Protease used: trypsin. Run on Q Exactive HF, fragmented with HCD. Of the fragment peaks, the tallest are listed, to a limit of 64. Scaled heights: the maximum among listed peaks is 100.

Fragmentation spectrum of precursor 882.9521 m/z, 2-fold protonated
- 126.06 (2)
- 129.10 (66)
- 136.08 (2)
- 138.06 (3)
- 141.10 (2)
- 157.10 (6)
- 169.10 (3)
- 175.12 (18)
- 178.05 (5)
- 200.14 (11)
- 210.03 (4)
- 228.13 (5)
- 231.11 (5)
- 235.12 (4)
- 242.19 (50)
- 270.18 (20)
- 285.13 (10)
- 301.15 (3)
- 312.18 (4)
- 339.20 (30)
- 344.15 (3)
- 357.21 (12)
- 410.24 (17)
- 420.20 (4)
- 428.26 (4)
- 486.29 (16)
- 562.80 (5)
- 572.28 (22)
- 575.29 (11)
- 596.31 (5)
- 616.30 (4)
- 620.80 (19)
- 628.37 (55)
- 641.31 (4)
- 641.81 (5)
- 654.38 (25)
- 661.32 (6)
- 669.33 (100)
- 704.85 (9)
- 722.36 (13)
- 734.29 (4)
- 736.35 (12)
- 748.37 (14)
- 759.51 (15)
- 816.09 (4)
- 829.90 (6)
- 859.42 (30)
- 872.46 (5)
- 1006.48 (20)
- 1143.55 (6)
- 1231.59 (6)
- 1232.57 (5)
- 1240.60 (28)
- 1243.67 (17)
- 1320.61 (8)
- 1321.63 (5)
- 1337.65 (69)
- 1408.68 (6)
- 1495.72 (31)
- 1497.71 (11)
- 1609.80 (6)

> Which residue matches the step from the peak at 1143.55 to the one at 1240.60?
The difference is 97.05, which corresponds to proline (P), residue mass 97.05.

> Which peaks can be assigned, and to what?
175.12 = y1+, 575.29 = y5+, 722.36 = y6+, 859.42 = y7+, 1006.48 = y8+, 1143.55 = y9+, 572.28 = y9++, 1240.60 = y10+, 620.80 = y10++, 1337.65 = y11+, 669.33 = y11++, 1408.68 = y12+, 704.85 = y12++, 1495.72 = y13+, 748.37 = y13++, 157.10 = b1+, 270.18 = b2+, 357.21 = b3+, 428.26 = b4+, 1320.61 = y11-NH3+, 339.20 = b3-H2O+, 410.24 = b4-H2O+, 129.10 = a1+, 242.19 = a2+, 141.10 = int. AP-CO, 169.10 = int. AP, 235.12 = int. PH, 285.13 = int. HF, 344.15 = int. QTN, 616.30 = int. PPHFH

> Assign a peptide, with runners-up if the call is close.
[Carbamidomethyl]-VLSAPPHFHFGQTNR 85%

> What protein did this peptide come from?
Elongation factor 1-gamma (EEF1G, P26641), residues 31 to 45.

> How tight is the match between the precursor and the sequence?
The calculated value is m/z 882.9501, and the resulting error is +2.3 ppm.

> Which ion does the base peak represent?
m/z 669.33: y11++, the last 11 residues (PPHFHFGQTNR), charge 2+.

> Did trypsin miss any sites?
No.